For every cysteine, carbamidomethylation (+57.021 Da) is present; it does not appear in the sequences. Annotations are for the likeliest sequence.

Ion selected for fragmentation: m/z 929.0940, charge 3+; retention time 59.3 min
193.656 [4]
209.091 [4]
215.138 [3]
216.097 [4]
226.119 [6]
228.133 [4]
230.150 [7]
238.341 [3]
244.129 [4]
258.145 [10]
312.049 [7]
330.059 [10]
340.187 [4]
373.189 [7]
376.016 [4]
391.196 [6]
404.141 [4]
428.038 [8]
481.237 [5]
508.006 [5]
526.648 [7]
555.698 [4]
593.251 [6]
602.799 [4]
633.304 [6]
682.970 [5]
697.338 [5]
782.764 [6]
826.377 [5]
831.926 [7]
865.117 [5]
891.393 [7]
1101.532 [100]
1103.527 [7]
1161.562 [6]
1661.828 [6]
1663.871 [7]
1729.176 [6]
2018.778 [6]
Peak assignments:
y9	1101.532
y2-H2O	258.145
b3-H2O	373.189
int TK	230.150
y7	891.393
y14	1661.828
b2-H2O	226.119
b3	391.196
b5	593.251
y5	633.304
int PIEEEV	697.338
int CGW	404.141
int PIE	340.187
int SQ	216.097
b2	244.129
Match: DKFDSQCGWPSFTKPIEEEVEEK [90%]
Formula: C123H181N29O43S; Calculated mass: 2784.2589 Da; Share of listed intensity explained: 58%; Cleavages seen: 7 of 22; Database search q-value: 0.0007; Order not shown by the fragments: D1-K2, D4-S5, Q6-W9, P10-K14, P15-I16, E19-K23

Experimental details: Experimental condition: organism: Bacillus sp. Digest: trypsin.